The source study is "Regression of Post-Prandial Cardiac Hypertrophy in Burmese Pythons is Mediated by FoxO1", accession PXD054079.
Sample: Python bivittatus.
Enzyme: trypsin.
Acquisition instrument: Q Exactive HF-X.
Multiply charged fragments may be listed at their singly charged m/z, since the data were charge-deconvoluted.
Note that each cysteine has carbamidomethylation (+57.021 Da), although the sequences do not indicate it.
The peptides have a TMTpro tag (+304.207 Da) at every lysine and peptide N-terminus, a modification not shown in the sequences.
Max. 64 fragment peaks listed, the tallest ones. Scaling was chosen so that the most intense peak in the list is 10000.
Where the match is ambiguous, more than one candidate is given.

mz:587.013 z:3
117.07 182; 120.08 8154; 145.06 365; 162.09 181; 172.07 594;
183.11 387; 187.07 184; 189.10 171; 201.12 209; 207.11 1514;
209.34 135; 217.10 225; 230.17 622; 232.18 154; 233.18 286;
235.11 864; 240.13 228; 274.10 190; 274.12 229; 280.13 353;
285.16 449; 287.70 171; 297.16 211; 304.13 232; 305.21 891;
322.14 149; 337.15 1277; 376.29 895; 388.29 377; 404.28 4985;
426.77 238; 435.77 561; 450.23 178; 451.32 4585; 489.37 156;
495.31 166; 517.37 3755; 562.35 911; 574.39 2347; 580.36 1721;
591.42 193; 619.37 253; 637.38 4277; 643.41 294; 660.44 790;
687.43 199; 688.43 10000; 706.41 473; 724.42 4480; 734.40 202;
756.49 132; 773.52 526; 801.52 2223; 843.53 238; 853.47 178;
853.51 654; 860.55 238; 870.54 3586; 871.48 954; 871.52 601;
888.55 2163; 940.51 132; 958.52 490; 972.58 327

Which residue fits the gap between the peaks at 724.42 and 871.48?
Gap 147.06: phenylalanine (F), residue mass 147.07.

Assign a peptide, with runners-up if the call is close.
VIGNLSFSGEK [99%]

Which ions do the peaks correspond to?
b4 688.43, imm. F 120.08, b1 404.28, y1 451.32, y4 724.42, y3 637.38, b2 517.37, b6-H2O 870.54, b3 574.39, b5 801.52, b6 888.55, y2 580.36, internal SF-CO 207.11, y5 871.48, y2-H2O 562.35, a1 376.29, intact tag 305.21, internal SF 235.11, a4 660.44, b6-NH3 871.52, internal GN 172.07, a5 773.52, y6 958.52, y4-H2O 706.41, internal IGN 285.16, internal LS-H2O 183.11, internal SG 145.06, y3-H2O 619.37, a6 860.55, internal SFS-H2O 304.13, internal SF-H2O 217.10, internal LS 201.12, internal SGE 274.10, internal GE 187.07, internal SG-CO 117.07, y5-H2O 853.47, a2 489.37, internal SFS 322.14, y6-H2O 940.51

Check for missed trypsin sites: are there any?
There are none.

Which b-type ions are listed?
b1, b2, b3, b4, b5 and b6.

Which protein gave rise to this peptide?
4-trimethylaminobutyraldehyde dehydrogenase isoform X1 (ALDH9A1, A0A9F2WJ41), residues 87 to 97.

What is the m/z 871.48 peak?
The signal at m/z 871.48 is annotated y5: the last 5 residues (FSGEK), charge 1+.